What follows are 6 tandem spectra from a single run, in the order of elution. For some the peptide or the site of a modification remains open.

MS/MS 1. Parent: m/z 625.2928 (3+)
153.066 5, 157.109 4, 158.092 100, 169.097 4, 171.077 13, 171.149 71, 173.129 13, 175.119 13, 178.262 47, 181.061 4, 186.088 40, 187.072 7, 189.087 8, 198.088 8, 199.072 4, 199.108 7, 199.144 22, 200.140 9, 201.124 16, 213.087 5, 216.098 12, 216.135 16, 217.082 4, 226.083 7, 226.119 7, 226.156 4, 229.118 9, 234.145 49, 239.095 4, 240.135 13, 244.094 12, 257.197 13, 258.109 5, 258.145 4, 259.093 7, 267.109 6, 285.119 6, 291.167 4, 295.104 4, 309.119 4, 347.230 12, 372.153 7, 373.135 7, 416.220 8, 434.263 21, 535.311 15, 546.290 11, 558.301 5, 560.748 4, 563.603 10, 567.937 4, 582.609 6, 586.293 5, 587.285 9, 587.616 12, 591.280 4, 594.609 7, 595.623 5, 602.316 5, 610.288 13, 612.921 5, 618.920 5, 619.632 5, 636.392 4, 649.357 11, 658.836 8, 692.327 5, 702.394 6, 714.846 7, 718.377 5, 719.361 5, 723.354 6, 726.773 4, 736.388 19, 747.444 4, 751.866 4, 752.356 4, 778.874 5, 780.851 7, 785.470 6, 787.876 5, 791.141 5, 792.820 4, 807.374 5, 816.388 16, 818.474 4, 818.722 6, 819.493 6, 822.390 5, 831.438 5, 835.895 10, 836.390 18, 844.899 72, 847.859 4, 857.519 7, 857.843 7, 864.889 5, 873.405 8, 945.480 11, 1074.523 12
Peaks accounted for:
a3	158.092
b3	186.088
int SAG-H2O	198.088
int SAG	216.098
y2-H2O	216.135
int GGE-H2O	226.083
y2	234.145
int GGE	244.094
y3	291.167
b5	372.153
int GEE(+57.02)	373.135
y8++	416.220
y6	546.290
y15+++	563.603
y16+++	582.609
y12++	658.836
y7	702.394
y13++	751.866
y14-H2O++	807.374
y14++	816.388
y8	831.438
y15-H2O++	835.895
y15-NH3++	836.390
y15++	844.899
y16-NH3++	864.889
y16++	873.405
y9	945.480
y10	1074.523
Proposed peptides:
  GAGGEE(+57.02)NKENERPSAGSK (prob. 40%)
  GAGGEENK(+57.02)ENERPSAGSK (prob. 15%)
  GAGGE(+57.02)ENKENERPSAGSK (prob. 5%)
  another sequence or form (prob. 40%)
The peaks do not settle the modification site.

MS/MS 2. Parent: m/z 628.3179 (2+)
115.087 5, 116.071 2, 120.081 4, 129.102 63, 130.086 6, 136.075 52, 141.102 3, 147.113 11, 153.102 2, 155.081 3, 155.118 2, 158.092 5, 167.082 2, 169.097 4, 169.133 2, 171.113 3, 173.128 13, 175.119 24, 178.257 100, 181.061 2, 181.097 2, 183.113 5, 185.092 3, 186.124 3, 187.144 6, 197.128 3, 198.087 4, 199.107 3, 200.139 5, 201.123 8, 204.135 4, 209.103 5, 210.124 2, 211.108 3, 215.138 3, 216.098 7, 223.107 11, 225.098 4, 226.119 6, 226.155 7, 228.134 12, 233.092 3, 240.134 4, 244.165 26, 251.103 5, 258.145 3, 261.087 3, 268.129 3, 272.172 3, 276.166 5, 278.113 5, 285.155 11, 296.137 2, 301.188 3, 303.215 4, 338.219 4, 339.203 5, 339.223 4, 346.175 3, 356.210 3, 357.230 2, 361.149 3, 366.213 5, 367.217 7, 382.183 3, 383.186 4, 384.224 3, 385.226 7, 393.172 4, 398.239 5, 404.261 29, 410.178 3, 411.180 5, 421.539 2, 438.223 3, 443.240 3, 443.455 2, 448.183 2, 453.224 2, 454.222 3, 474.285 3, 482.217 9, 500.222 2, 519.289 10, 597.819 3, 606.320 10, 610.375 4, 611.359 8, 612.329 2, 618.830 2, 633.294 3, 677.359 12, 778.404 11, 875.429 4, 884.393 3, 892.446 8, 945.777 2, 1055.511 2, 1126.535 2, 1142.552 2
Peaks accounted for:
immonium Y	136.075
y1-NH3	158.092
a2	173.128
y1	175.119
b2-H2O	183.113
b2	201.123
y2	276.166
b3-H2O	346.175
y3	404.261
y4	519.289
y5	606.320
y6	677.359
y7	778.404
y8-NH3	875.429
y8	892.446
y9	1055.511
y10	1142.552
Proposed peptides:
  LSYNTASN(+0.98)KTR (prob. 99%)
Bonds covered: 10 of 10; Species: Homo sapiens

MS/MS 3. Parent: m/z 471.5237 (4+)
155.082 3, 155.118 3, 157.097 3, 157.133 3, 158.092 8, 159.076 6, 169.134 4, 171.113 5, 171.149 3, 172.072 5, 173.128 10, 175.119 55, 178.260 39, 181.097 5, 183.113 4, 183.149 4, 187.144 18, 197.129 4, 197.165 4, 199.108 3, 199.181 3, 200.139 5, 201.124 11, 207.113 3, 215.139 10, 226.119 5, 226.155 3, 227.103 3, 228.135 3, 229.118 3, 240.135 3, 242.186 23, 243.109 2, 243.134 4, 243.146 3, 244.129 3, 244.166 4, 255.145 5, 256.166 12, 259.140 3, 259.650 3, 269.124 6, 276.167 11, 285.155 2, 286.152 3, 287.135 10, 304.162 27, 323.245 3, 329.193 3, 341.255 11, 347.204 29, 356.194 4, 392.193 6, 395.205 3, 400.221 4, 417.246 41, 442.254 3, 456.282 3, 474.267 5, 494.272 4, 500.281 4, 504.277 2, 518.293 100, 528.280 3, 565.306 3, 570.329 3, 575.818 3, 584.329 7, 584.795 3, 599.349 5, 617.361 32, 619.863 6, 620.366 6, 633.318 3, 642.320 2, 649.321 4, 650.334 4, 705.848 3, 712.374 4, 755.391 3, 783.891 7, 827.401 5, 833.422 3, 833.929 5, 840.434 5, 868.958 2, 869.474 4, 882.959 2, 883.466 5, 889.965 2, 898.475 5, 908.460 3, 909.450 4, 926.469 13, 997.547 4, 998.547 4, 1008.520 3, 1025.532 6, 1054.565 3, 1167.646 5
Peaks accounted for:
int GV	157.097
y1-NH3	158.092
int LG	171.113
int GN	172.072
int VT-CO	173.128
y1	175.119
int VT-H2O	183.113
int TI-CO	187.144
int TI-H2O	197.129
int KA	200.139
int VT	201.124
int TI	215.139
int NL	228.135
b2	242.186
int AGN	243.109
int IE	243.134
int GVV	256.166
y4++	259.650
int GNL	285.155
y2-H2O	286.152
y2-NH3	287.135
y2	304.162
b3-H2O	323.245
b3	341.255
int AGNL	356.194
y3-NH3	400.221
y3	417.246
b9++	442.254
b4	456.282
y4-H2O	500.281
y4	518.293
b18+++	570.329
b13-NH3++	575.818
b13++	584.329
y5-H2O	599.349
y5	617.361
b13	1167.646
Proposed peptides:
  IKVN(+0.98)GKAGNLGGGVVTIER (prob. 95%)
Bonds covered: 10 of 18; Species: Homo sapiens

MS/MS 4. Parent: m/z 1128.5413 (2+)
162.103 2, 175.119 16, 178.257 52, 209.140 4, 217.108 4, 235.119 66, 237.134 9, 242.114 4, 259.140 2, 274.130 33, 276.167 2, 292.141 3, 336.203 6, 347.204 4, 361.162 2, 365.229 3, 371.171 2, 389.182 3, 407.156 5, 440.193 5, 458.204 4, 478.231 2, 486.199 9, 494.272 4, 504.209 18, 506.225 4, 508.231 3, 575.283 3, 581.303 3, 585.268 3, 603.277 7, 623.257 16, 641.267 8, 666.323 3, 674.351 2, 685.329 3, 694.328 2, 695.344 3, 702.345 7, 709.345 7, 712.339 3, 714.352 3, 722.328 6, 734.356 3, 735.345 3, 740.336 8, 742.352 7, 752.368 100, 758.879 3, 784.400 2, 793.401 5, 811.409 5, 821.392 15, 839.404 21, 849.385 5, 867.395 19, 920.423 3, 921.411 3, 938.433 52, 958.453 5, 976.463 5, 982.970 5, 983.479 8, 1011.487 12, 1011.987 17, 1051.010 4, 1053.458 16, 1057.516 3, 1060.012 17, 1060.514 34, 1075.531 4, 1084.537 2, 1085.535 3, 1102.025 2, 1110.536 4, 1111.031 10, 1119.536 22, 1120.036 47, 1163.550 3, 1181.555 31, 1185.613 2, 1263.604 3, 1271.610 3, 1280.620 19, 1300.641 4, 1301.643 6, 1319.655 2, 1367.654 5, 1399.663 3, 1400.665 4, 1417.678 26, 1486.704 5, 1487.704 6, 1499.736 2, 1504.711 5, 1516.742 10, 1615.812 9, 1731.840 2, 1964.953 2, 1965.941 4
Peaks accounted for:
y1	175.119
int VH-CO	209.140
b2-H2O	217.108
b2	235.119
int VH	237.134
int PGS	242.114
y2-NH3	259.140
b3-H2O	274.130
y2	276.167
b3	292.141
int VVH	336.203
y3	347.204
b4-H2O	361.162
int HVK	365.229
int PGSF	389.182
int GSFD	407.156
y4	494.272
int PGSFD	504.209
b5-H2O	508.231
y5	581.303
int PGSFDV	603.277
b6-H2O	623.257
b6	641.267
y6	695.344
y13++	709.345
a7	712.339
b7-H2O	722.328
y7-H2O	734.356
y7-NH3	735.345
b7	740.336
y7	752.368
y14++	758.879
a8	811.409
b8-H2O	821.392
b8	839.404
y8-H2O	849.385
y8	867.395
y9-H2O	920.423
y9-NH3	921.411
y9	938.433
b9-H2O	958.453
b9	976.463
y18++	982.970
y18++ isotope	983.479
y19++	1011.487
y19++ isotope	1011.987
y20-H2O++	1051.010
y10	1053.458
b10-H2O	1057.516
y20++	1060.012
y20++ isotope	1060.514
b10	1075.531
precursor-H2O++	1119.536
precursor-NH3++	1120.036
y11-H2O	1163.550
y11	1181.555
b11-H2O	1185.613
y12-NH3	1263.604
y12	1280.620
b12-H2O	1300.641
b12-H2O isotope	1301.643
y13-H2O	1399.663
y13-NH3	1400.665
y13	1417.678
b14-H2O	1486.704
b14-NH3	1487.704
y14-NH3	1499.736
b14	1504.711
y14	1516.742
y15	1615.812
y18	1964.953
y18 isotope	1965.941
Proposed peptides:
  HPGSFDVVHVKDAN(+0.98)GNSFATR (prob. 99%)
Bonds covered: 18 of 20

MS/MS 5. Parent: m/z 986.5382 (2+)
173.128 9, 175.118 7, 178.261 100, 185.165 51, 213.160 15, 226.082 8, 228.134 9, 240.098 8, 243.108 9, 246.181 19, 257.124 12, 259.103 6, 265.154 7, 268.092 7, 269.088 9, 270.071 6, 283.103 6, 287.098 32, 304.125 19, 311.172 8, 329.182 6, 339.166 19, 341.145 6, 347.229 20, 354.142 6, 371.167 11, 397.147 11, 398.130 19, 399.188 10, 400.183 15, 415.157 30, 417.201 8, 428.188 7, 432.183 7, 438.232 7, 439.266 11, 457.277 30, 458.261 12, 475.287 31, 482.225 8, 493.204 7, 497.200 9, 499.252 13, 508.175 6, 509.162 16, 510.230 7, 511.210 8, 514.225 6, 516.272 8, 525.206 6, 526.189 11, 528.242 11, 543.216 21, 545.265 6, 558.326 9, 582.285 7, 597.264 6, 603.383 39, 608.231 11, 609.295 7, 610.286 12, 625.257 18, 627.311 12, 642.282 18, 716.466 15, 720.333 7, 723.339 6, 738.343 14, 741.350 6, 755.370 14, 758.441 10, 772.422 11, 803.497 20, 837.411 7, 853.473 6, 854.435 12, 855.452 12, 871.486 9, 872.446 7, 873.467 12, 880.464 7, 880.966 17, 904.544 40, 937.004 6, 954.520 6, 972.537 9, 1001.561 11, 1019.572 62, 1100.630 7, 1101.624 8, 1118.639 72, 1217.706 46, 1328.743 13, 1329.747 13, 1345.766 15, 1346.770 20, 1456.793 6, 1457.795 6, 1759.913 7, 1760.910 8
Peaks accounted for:
a2	185.165
b2	213.160
int QV	228.134
int NQ	243.108
y2	246.181
int QQ	257.124
int N(+0.98)GN	287.098
int QTV-H2O	311.172
int QTV	329.182
y3	347.229
int NQQ	371.167
int LN(+0.98)GN	400.183
int N(+0.98)GNQ	415.157
int DTSL	417.201
int GNQQ	428.188
y4-H2O	457.277
y4-NH3	458.261
y4	475.287
b5-NH3	482.225
b5	499.252
y5	603.383
b6-H2O	609.295
b6-NH3	610.286
b6	627.311
y6	716.466
b7-NH3	738.343
b7	755.370
y7	803.497
b8-NH3	837.411
b8	854.435
y16++	880.464
y8	904.544
y17++	937.004
y9-H2O	1001.561
y9	1019.572
y10-H2O	1100.630
y10-NH3	1101.624
y10	1118.639
y11	1217.706
y12-NH3	1328.743
y12-NH3 isotope	1329.747
y12	1345.766
y12 isotope	1346.770
y13-NH3	1456.793
y13-NH3 isotope	1457.795
y16	1759.913
y16 isotope	1760.910
Proposed peptides:
  VLN(+0.98)GNQQVVDTSLKQTVK (prob. 95%)
  VLNGN(+0.98)QQVVDTSLKQTVK (prob. 5%)
The peaks do not settle the modification site.
Bonds covered: 14 of 17; Species: Homo sapiens

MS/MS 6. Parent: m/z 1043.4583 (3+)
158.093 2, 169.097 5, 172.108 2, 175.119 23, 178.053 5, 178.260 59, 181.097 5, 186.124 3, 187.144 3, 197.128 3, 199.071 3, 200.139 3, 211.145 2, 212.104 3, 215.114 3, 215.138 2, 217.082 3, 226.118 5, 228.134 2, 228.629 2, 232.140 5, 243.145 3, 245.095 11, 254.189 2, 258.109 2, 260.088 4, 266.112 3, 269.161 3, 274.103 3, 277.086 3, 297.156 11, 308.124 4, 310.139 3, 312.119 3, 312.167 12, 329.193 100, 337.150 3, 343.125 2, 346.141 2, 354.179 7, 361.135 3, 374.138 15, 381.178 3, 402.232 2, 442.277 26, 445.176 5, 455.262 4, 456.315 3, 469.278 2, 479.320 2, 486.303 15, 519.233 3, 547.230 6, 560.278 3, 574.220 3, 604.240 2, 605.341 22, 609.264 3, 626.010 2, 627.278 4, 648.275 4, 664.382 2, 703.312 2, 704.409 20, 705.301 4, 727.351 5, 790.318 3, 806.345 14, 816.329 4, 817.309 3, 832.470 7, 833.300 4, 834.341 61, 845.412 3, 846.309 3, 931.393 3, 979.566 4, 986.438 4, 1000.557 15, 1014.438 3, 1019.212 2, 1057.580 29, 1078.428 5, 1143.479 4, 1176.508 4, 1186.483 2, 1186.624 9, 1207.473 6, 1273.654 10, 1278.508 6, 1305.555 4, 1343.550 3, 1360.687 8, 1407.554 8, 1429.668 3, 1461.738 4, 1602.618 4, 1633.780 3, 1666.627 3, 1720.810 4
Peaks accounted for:
y1-NH3	158.093
int PA	169.097
y1	175.119
int ES-H2O	199.071
int QV-CO	200.139
int LP	211.145
y2-NH3	215.114
int ES	217.082
int GPA	226.118
int QV	228.134
y2	232.140
int PM(+15.99)	245.095
int SGD	260.088
int ESG	274.103
int M(+15.99)E	277.086
int PAQ	297.156
y3-NH3	312.167
y3	329.193
int GPAQ	354.179
int SGDT	361.135
int EPM(+15.99)	374.138
y4	442.277
int PM(+15.99)EA	445.176
a4	519.233
b4	547.230
int PM(+15.99)EAE	574.220
b10++	604.240
y5	605.341
b5	648.275
y6	704.409
b6	705.301
a7	806.345
b7-H2O	816.329
b7-NH3	817.309
y7	832.470
b7	834.341
b8	931.393
y9	1000.557
b9-CH4SO	1014.438
y10	1057.580
b9	1078.428
b10-CH4SO	1143.479
y11	1186.624
b10	1207.473
y12	1273.654
b11	1278.508
b25++	1343.550
y13	1360.687
b12	1407.554
y14	1461.738
y16	1633.780
b15	1666.627
y17	1720.810
Proposed peptides:
  RTC(+57.02)ETGEPM(+15.99)EAESGDTSSEGPAQVYLPGR at M+1 (prob. 99%)
Bonds covered: 23 of 28; Species: Homo sapiens

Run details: Taxon: Homo sapiens. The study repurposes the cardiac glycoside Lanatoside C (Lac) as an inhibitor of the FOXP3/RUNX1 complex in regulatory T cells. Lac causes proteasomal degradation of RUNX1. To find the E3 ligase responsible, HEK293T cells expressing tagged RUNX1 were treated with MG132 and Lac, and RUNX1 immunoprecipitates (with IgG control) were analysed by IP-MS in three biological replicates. Conditions of this sample: strain: HEK293T expressing RUNX1-Clu-Myc; genotype: overexpression of RUNX1-Clu-Myc; treatment: MG132 then Lanatoside C; dose: MG132 5 µM; time: MG132 1 h, then Lanatoside C 6 h. Protease: trypsin. The mass spectrometer used was Orbitrap Fusion Lumos, with HCD as the fragmentation method.